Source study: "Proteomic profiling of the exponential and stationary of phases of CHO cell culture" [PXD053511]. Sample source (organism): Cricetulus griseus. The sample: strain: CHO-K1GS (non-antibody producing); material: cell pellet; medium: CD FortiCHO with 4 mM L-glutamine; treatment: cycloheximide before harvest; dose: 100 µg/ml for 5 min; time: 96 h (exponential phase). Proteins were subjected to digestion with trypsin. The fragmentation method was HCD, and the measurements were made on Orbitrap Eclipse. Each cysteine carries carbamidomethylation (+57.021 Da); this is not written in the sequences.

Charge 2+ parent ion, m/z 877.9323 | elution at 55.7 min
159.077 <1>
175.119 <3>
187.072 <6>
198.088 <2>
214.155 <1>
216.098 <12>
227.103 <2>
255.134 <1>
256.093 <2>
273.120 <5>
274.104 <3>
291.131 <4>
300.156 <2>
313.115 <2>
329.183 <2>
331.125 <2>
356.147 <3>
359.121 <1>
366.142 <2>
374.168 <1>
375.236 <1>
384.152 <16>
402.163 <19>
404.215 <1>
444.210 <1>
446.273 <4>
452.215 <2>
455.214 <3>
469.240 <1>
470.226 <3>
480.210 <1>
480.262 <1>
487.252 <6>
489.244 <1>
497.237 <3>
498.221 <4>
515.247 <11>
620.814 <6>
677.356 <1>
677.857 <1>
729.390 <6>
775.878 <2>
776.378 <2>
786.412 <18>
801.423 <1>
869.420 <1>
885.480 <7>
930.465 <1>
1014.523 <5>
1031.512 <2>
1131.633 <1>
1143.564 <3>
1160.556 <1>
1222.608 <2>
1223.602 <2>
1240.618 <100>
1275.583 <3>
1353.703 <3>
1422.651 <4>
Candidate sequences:
1) ADSQIPEEVGPGEASLR | 0.99
Elemental formula: C73H119N21O29 | Error: +1.0 ppm | Share of listed intensity explained: 86% | From protein: Vacuolar ATPase assembly protein VMA22 (Ccdc115, G3HXE0)
Annotated peaks:
m/z 175.119: y1 +R
m/z 375.236: y3 +SL
m/z 446.273: y4 +A
m/z 729.390: y7 +PGE
m/z 786.412: y8 +G
m/z 885.480: y9 +V
m/z 1014.523: y10 +E
m/z 1143.564: y11 +E
m/z 1240.618: y12 +P
m/z 620.814: y12^2
m/z 1353.703: y13 +I
m/z 677.356: y13^2
m/z 187.072: b2 +AD
m/z 274.104: b3 +S
m/z 402.163: b4 +Q
m/z 515.247: b5 +I
m/z 1222.608: y12-18
m/z 1223.602: y12-17
m/z 256.093: b3-18
m/z 384.152: b4-18
m/z 497.237: b5-18
m/z 498.221: b5-17
m/z 159.077: a2
m/z 374.168: a4
m/z 487.252: a5
m/z 869.420: precursor-17^2
m/z 198.088: internal-SQ-18
m/z 216.098: internal-SQ
m/z 227.103: internal-PE
m/z 313.115: internal-DSQ-18
m/z 329.183: internal-SQI
m/z 331.125: internal-DSQ
m/z 356.147: internal-PEE
m/z 444.210: internal-DSQI
m/z 455.214: internal-PEEV
m/z 677.857: y13^2 isotope